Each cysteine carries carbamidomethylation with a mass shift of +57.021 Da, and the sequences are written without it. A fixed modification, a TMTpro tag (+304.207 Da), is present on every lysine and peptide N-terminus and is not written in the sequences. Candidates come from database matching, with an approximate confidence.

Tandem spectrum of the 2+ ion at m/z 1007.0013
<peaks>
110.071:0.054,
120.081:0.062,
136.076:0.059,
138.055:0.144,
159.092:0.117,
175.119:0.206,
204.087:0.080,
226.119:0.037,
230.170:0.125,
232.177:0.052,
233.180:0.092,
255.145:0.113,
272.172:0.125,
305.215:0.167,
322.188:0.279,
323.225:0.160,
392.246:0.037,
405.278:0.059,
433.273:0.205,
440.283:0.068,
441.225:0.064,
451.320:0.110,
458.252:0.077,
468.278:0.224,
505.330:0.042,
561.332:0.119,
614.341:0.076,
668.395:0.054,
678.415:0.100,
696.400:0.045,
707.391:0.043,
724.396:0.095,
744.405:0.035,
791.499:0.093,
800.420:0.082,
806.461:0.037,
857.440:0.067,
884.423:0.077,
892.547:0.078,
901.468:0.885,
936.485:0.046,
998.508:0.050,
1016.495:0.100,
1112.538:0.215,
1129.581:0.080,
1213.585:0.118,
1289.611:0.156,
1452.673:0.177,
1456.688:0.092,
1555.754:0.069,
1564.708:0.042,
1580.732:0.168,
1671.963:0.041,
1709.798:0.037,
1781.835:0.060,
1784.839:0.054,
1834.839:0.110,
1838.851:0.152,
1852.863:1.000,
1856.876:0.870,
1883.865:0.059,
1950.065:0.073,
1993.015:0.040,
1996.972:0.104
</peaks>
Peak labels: y(1) at 175.119 | y(2) at 272.172 | y(3) at 458.252 | y(5) at 614.341 | y(6) at 800.420 | y(7) at 901.468 | y(8) at 1016.495 | y(9) at 1129.581 | y(10) at 1289.611 | y(11) at 1452.673 | y(12) at 1580.732 | b(1) at 433.273 | b(2) at 561.332 | b(3) at 724.396 | b(4) at 884.423 | b(6) at 1112.538 | b(7) at 1213.585 | b(9) at 1456.688 | b(10) at 1555.754 | y(2)-NH3 at 255.145 | y(3)-NH3 at 441.225 | a(1) at 405.278 | a(3) at 696.400 | Imm-Y at 136.076 | Imm-W at 159.092 | whole tag at 305.215
Candidates:
1. QQYCLDTWGVWPR - 0.99
Mods: only the fixed ones | Elemental formula: C86[13C]7H134N22[15N]2O24S | Intensity explained: 44% | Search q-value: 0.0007 | Protein: Dipeptidyl peptidase 2 (Dpp7, Q9EPB1) | Location: 389-401 | Organism: Rattus norvegicus | Neutral mass: 2011.988 Da | Order taken from the database: none

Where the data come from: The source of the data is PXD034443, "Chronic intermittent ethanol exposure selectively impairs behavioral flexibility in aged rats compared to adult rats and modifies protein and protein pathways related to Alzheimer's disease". The sample was prepared from Rattus norvegicus. The sample: material: hippocampus; time: aged (70 weeks old at start); tmt mix: ethanol gavage and water gavage rats; fraction: 8. Proteins were digested with trypsin. MS instrument: Q Exactive HF.